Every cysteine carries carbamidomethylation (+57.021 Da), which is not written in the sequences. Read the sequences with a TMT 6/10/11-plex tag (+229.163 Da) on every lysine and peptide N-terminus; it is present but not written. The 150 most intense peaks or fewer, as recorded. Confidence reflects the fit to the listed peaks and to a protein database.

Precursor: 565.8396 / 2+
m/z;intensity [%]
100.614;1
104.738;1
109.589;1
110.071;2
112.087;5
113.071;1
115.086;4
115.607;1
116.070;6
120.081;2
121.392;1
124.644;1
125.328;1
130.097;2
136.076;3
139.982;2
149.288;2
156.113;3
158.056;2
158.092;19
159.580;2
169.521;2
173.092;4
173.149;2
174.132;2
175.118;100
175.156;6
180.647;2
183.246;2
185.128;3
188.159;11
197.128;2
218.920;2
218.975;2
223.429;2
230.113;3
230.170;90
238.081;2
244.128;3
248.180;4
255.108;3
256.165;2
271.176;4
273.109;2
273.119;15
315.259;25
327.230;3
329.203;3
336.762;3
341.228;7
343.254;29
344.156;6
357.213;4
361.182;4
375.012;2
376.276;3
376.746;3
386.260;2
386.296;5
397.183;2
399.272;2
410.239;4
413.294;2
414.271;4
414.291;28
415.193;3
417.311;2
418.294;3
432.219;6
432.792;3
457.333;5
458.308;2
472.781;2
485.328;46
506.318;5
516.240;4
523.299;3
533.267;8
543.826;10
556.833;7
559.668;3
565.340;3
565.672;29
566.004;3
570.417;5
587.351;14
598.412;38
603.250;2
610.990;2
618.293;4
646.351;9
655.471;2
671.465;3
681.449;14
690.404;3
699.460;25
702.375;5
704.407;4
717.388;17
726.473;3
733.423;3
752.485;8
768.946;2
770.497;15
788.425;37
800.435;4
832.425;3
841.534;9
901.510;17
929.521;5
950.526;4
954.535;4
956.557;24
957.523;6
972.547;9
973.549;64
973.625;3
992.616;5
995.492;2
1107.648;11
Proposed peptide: LAALTAADR
Confidence: confident, 99%
Modified residues: only the fixed ones | Theoretical neutral mass: 1129.6658 Da | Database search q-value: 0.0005 | Precursor neutral mass: 1129.665 Da
Fragment annotation: y(1) at 175.118, intact tag at 230.170, b(3) at 485.328, b(4) at 598.412, y(8) at 788.425, b(1) at 343.254, b(2) at 414.291, a(1) at 315.259, b(5) at 699.460, b(8) at 956.557, y(1)-NH3 at 158.092, y(7) at 717.388, y(2)-NH3 at 273.119, b(6) at 770.497, b(5)-H2O at 681.449, y(6) at 646.351, b(7) at 841.534, b(6)-H2O at 752.485, y(5) at 533.267, parent-H2O²⁺ at 556.833, y(4) at 432.219, y(3)-NH3 at 344.156, a(4) at 570.417, Imm-R-NH3 at 112.087, a(2) at 386.296, a(3) at 457.333, y(3) at 361.182, y(5)-NH3 at 516.240, int AALT at 357.213, int TA at 173.092, y(4)-NH3 at 415.193, int AL at 185.128, a(5) at 671.465, int TAA at 244.128, int AAL at 256.165

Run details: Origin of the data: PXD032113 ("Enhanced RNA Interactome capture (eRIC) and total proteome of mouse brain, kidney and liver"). The sample was sourced from Mus musculus. Conditions of this sample: strain: C57BL/6J; genotype: wild type. The proteins underwent trypsin digestion. Instrument used: Orbitrap Fusion Lumos.